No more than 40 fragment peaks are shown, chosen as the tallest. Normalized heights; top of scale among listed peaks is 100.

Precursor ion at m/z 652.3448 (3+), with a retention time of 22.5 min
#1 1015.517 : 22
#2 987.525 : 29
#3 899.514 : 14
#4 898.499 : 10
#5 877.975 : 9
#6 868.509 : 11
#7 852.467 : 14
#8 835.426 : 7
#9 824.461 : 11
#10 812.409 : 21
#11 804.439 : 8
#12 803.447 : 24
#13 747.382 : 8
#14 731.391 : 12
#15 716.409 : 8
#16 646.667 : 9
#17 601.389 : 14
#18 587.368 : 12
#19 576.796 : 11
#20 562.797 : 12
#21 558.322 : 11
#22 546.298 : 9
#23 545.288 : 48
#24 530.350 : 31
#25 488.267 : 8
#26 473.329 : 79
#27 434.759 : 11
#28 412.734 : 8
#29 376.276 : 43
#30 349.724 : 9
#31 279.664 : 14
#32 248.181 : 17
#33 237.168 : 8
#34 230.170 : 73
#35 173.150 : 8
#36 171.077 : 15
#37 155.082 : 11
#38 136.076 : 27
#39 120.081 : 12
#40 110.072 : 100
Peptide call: [TMT6plex]-RGDFFYHSENPK[TMT6plex] (confidence 99%)
Matched intensity: 64%; Residues the ladder does not order: R1-D3
Peaks accounted for: 376.276 is y1 | 473.329 is y2 | 237.168 is y2²⁺ | 587.368 is y3 | 716.409 is y4 | 803.447 is y5 | 558.322 is b3 | 279.664 is b3²⁺ | 852.467 is b5 | 1015.517 is b6 | 576.796 is b7²⁺ | 835.426 is b5-NH3 | 824.461 is a5 | 987.525 is a6 | 646.667 is precursor-NH3³⁺ | 110.072 is immonium H | 120.081 is immonium F | 136.076 is immonium Y | 230.170 is whole tag

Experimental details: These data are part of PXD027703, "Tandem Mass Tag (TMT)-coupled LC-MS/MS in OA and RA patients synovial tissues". The sample was prepared from Homo sapiens. Sample conditions: run type: fraction series; material: synovial tissue; mixed groups: rheumatoid arthritis pools and osteoarthritis pools; extract: high pH reversed-phase peptide fraction. The protease here was trypsin. Setup: Q Exactive, HCD.